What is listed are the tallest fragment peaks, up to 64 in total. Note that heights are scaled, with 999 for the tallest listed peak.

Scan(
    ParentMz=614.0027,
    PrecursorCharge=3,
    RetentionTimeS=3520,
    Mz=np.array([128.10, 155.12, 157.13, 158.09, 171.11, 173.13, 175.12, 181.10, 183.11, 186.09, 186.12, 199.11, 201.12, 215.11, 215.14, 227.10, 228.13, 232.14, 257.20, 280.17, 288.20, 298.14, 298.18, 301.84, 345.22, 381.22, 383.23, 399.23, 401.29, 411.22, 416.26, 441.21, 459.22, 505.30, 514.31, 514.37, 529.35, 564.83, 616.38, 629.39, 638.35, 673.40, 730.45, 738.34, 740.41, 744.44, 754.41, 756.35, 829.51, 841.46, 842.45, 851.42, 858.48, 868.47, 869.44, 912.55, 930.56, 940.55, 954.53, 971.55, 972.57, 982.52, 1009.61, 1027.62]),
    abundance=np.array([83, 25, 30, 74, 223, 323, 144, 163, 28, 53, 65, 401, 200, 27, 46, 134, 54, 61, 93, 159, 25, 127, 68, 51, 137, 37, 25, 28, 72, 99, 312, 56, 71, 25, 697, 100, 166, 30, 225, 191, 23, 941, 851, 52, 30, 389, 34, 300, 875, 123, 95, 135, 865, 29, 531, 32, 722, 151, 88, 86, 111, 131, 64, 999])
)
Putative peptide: GKDGTPEALINAGSLALGR
Confidence: confident, 99%
Not ruled out: n/a
Modifications: none | Theoretical neutral mass: 1838.9850 Da | Error: +0.7 ppm | Explained intensity: 41% | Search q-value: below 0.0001 | Source protein: D-serine dehydratase-like domain-containing protein (SMACR_05804, A0A8S8ZMR6) | Residues: 354-372 | Taxon: Sordaria macrospora | Residues the ladder does not order: G1-K2, D3-T5, P6-A8
Annotation: 158.09: y1-NH3+ | 175.12: y1+ | 186.12: b2+ | 215.11: y2-NH3+ | 232.14: y2+ | 298.14: internal-PEA | 345.22: y3+ | 411.22: internal-PEAL | 416.26: y4+ | 441.21: b5-H2O+ | 459.22: b5+ | 529.35: y5+ | 616.38: y6+ | 638.35: internal-PEALIN | 673.40: y7+ | 738.34: b8-H2O+ | 744.44: y8+ | 756.35: b8+ | 841.46: y9-NH3+ | 851.42: b9-H2O+ | 858.48: y9+ | 869.44: b9+ | 954.53: y10-NH3+ | 982.52: b10+
Looks chimeric with: VTPTVTDIIIR, charge 2, m/z 614.37; its peaks: 201.12: b2+ | 288.20: y2+ | 298.18: b3+ | 399.23: b4+ | 401.29: y3+ | 514.37: y4+ | 629.39: y5+ | 730.45: y6+ | 829.51: y7+ | 930.56: y8+ | 1027.62: y9+

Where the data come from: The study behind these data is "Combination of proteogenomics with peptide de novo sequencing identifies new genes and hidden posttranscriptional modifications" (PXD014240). The sample comes from Sordaria macrospora. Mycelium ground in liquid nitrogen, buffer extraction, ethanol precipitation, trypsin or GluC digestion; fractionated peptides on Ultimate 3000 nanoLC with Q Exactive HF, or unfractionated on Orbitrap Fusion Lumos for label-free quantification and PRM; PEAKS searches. Sample conditions: strain: R19027 (wild type); genotype: wild type; genome: PRJNA391581; material: mycelium; time: 7 days; medium: BMM liquid medium; method: trypsin digestion, pH 8. Proteolytic enzyme: trypsin.